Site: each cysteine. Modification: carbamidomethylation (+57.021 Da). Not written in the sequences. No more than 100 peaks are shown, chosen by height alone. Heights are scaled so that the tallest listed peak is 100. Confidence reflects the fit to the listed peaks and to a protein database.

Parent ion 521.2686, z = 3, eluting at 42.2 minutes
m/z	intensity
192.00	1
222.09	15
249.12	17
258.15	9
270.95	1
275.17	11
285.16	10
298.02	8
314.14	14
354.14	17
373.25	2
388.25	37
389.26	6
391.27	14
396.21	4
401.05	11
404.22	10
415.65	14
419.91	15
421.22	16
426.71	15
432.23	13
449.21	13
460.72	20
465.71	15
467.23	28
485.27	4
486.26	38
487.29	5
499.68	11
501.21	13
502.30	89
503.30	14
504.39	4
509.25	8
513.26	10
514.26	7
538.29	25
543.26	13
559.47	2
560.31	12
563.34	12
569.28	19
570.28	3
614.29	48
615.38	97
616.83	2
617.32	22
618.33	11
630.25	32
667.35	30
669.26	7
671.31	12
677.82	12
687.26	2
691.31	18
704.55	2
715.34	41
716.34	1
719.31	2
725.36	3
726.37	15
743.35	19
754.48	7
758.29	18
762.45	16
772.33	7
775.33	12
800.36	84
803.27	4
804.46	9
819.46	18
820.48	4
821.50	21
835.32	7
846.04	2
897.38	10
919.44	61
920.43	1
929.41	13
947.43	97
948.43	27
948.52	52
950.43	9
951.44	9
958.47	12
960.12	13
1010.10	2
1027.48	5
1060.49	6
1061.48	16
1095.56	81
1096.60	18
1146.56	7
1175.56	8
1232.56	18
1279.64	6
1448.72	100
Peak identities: 275.17 = y3, 388.25 = y4, 502.30 = y5, 615.38 = y6, 762.45 = y7, 819.46 = y8, 948.52 = y9, 616.83 = y11++, 667.35 = y12++, 1448.72 = y13, 467.23 = b4, 614.29 = b5, 743.35 = b6, 800.36 = b7, 947.43 = b8, 258.15 = y3-NH3, 485.27 = y5-NH3, 449.21 = b4-H2O, 929.41 = b8-H2O, 715.34 = a6, 919.44 = a8, 285.16 = int NLG, 354.14 = int DTH, 501.21 = int DTHF, 503.30 = y5 M+1, 716.34 = a6 M+1, 920.43 = a8 M+1, 948.43 = b8 M+1
Best candidate: LDTHFEGFINLGAK
Assignment confidence: 99%
Modifications: none
Elemental formula: C72H108N18O21
Error: -6.2 ppm
Share of listed intensity explained: 53%
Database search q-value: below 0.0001
Neutral mass: 1560.784 Da
Stretches of unproven order: G12-K14

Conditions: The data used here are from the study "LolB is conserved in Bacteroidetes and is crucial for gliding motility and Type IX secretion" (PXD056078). Sample source (organism): Flavobacterium johnsoniae. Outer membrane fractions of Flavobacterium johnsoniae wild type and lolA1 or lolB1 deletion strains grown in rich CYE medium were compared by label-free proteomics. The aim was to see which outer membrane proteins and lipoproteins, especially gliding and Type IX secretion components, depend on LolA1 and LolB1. enzyme=trypsin. Spectra were acquired on timsTOF Pro.